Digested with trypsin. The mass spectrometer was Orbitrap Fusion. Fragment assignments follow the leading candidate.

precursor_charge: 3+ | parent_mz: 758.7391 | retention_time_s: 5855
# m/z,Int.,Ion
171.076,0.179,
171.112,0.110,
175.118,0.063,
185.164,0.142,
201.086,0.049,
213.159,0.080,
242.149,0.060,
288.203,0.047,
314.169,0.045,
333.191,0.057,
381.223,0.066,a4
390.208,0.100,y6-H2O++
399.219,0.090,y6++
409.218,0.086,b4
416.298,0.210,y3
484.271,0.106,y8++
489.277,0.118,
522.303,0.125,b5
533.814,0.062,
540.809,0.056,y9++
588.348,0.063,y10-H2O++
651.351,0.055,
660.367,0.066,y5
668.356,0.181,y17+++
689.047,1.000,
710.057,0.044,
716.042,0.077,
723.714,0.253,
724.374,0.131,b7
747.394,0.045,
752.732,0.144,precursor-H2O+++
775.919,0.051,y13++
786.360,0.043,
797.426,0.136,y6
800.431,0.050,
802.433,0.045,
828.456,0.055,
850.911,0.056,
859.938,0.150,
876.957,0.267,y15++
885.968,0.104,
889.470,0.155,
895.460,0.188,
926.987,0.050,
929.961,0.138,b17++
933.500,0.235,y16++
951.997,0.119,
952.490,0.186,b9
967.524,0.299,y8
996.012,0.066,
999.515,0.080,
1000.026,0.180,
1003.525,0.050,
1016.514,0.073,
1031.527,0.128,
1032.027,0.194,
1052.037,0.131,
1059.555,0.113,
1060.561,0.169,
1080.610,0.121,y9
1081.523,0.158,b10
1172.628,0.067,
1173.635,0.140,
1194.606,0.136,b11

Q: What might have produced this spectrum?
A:
#1 GTLHLSDEVEIIGIHEDIRK: secure